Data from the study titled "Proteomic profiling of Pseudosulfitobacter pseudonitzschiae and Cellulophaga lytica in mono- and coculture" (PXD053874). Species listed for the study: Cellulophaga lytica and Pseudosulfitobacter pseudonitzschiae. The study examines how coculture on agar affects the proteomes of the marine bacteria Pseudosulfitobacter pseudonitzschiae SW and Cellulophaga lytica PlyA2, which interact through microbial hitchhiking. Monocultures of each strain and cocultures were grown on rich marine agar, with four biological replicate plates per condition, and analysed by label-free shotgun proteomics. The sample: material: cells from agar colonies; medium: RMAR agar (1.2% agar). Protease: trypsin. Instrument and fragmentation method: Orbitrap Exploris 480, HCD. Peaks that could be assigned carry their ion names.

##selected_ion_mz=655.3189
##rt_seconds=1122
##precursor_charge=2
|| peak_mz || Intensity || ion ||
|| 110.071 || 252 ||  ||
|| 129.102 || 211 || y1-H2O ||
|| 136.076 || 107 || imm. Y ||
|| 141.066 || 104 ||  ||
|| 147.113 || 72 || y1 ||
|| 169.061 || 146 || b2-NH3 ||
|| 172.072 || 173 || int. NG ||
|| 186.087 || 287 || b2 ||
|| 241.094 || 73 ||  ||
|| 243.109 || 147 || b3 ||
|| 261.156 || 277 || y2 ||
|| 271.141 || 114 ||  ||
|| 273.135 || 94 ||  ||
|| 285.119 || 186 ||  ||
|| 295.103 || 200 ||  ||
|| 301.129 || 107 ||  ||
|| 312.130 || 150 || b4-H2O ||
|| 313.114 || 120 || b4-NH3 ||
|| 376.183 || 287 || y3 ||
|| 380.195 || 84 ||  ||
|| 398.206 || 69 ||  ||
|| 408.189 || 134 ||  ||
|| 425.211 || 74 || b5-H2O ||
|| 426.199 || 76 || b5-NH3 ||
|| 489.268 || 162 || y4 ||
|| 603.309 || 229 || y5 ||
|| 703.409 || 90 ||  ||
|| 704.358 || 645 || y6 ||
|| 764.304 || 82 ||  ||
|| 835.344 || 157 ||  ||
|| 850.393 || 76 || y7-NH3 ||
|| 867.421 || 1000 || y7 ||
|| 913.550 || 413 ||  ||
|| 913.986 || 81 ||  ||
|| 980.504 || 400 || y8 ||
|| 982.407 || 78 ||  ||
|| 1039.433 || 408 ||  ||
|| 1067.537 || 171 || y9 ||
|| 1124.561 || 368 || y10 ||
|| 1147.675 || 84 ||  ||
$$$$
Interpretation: ANGSLYTNIDNK
Est. probability: 90%
Modified residues: none
Formula: C55H88N16O21
Precursor error: -5.9 ppm
Share of listed intensity explained: 65%
Bond coverage: 10 of 11
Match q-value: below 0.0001
Species: Cellulophaga lytica
Neutral mass: 1308.623 Da